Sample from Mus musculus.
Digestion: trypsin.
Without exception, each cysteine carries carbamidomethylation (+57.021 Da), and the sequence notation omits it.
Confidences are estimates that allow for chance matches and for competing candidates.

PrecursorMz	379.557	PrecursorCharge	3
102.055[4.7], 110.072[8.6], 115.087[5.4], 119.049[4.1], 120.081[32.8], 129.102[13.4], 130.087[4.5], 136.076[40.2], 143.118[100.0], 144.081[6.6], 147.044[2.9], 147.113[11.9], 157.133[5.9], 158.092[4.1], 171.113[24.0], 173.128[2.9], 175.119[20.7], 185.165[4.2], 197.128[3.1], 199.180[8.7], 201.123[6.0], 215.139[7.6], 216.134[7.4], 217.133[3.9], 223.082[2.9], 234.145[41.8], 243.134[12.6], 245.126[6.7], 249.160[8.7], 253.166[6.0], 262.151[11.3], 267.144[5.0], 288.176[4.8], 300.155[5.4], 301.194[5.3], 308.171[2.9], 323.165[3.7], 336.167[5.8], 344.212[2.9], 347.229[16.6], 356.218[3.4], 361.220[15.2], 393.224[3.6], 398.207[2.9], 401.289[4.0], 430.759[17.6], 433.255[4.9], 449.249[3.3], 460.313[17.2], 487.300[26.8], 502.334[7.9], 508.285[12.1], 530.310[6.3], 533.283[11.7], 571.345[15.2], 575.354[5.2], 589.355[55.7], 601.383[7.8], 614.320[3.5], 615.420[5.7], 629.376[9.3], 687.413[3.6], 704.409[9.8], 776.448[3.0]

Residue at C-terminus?
Arginine [R].

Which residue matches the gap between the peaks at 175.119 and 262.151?
With a residue mass of 87.032, serine (S) matches the gap of 87.032.

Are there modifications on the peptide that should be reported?
Modifications to report: none.

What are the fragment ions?
| m/z | ion |
|---|---|
| 175.119 | y1 +R |
| 262.151 | y2 +S |
| 361.220 | y3 +V |
| 508.285 | y4 +F |
| 704.409 | y6 +PV |
| 430.759 | y7^2 +R |
| 487.300 | y8^2 +I |
| 433.255 | b3 +YIR |
| 217.133 | b3^2 |
| 530.310 | b4 +P |
| 629.376 | b5 +V |
| 776.448 | b6 +F |
| 158.092 | y1-NH3 |
| 245.126 | y2-NH3 |
| 249.160 | a2 |
| 601.383 | a5 |
| 120.081 | immonium F |
| 136.076 | immonium Y |

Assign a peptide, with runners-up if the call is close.
YIRPVFVSR, probability 0.99